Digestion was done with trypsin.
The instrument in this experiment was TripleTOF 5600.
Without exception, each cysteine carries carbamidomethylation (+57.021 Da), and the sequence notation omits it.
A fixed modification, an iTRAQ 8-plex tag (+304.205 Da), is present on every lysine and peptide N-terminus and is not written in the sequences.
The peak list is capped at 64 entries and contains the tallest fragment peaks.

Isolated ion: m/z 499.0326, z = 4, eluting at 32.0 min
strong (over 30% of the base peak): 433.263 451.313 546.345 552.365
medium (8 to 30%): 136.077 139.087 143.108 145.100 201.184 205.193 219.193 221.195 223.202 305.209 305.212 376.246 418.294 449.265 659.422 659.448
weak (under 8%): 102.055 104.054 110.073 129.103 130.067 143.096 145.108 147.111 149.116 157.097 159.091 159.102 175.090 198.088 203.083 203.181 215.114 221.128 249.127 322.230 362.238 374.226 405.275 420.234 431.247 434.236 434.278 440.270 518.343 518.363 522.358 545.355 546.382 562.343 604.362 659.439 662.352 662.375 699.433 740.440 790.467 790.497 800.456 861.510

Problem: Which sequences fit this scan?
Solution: QILMASGSTTFTK 99%

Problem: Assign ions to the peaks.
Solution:
* 451.313 = y1
* 552.365 = y2
* 699.433 = y3
* 433.263 = b1
* 546.345 = b2
* 659.439 = b3
* 790.467 = b4
* 861.510 = b5
* 405.275 = a1
* 518.363 = a2
* 175.090 = internal MA-CO
* 203.083 = internal MA
* 104.054 = immonium M
* 305.209 = whole tag

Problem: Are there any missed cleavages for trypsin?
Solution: Zero.

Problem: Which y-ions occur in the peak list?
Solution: y1, y2 and y3.

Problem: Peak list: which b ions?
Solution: b1, b2, b3, b4 and b5.